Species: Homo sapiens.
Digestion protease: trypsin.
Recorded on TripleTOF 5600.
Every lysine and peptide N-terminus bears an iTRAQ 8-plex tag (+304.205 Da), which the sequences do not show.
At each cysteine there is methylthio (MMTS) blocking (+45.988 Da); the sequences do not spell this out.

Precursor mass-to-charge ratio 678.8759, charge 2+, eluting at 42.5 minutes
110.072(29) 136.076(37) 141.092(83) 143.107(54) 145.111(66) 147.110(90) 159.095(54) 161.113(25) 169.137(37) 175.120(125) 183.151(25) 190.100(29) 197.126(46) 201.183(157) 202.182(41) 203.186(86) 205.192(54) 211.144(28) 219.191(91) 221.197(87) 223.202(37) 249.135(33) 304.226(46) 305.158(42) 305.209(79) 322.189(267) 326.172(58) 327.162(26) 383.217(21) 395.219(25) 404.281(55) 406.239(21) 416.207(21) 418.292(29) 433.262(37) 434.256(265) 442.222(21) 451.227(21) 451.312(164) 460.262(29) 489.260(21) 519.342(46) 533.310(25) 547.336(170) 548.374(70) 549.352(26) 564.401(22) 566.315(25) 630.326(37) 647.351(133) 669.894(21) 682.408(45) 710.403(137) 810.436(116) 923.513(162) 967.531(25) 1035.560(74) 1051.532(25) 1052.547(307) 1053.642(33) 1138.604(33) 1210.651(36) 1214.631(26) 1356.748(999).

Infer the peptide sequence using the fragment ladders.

The uncharged mass of the precursor at m/z 678.8759 (2+) is 1355.737 Da.

y ladder, starting at 19.018 for water plus a proton, read from the C-terminus:
y1 175.120: +156.102 = R
y2 322.189: +147.069 = F
y3 451.227: +129.038 = E
y5 647.351: +196.124 = a gap that may be P + V (this step gives no order)
y7 923.513: +276.162 = a gap that may be L/I + Y (this step gives no order)
Between the last y ion and the whole peptide (MH+): 433.23 = E with the terminal +304.21

b series, N-terminal residue first, counted from a proton (1.007):
b1 434.256: +433.249 = E with the terminal +304.21
b2 547.336: +113.080 = L/I
b3 710.403: +163.067 = Y
b? 1035.560: +325.157 = a gap that this step does not resolve
Last b ion to MH+ minus water: 303.17 = a gap that may be F + R (this step gives no order)

Putting the steps together: ELY{196.124}EFR. This is not a full sequence. Any L could be I.

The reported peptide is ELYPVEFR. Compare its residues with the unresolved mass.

196.124: PV, 196.121 by calculation
Peptide mass: 1355.739 Da (calculated).

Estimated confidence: confident
Identified fragments: imm. Y = 136.076; y1 = 175.120; y2-NH3 = 305.158; y2 = 322.189; int(PVE) = 326.172; b1 = 434.256; y3 = 451.227; a2 = 519.342; b2 = 547.336; y5-NH3 = 630.326; y5 = 647.351; a3 = 682.408; b3 = 710.403; y7 = 923.513; b6 = 1035.560; precursor = 1356.748